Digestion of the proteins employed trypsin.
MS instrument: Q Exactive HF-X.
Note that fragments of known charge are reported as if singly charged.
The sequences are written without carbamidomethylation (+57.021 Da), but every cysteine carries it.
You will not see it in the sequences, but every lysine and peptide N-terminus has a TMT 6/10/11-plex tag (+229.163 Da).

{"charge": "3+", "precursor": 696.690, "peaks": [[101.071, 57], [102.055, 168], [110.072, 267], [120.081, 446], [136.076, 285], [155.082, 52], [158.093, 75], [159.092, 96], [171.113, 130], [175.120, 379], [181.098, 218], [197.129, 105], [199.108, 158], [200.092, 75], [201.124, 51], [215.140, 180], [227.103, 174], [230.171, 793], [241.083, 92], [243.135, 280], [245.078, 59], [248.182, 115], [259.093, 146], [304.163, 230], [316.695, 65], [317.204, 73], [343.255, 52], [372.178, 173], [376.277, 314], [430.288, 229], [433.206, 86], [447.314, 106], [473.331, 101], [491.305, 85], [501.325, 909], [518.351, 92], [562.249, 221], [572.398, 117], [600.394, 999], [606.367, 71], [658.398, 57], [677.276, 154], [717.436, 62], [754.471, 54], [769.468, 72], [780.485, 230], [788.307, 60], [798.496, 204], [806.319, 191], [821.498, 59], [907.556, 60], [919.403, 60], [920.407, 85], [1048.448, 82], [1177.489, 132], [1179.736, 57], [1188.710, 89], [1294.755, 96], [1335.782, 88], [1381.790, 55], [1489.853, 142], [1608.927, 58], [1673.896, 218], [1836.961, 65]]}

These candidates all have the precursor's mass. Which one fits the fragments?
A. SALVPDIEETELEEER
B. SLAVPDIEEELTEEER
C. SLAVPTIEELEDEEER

C - SLAVPTIEELEDEEER.

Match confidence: 0.99
Fragment annotation:
  102.055 Imm-E
  158.093 y1-NH3
  171.113 internal-AV
  175.120 y1
  181.098 internal-PT-H2O
  197.129 internal-VP
  199.108 internal-PT
  215.140 internal-TI
  230.171 cleaved tag
  241.083 internal-EE-H2O
  243.135 internal-IE
  245.078 internal-ED
  259.093 internal-EE
  304.163 y2
  317.204 b1
  372.178 internal-IEE
  430.288 b2
  433.206 y3
  473.331 a3
  501.325 b3
  562.249 y4
  572.398 a4
  600.394 b4
  677.276 y5
  780.485 b6-H2O
  788.307 y6-H2O
  798.496 b6
  806.319 y6
  919.403 y7
  1048.448 y8
  1177.489 y9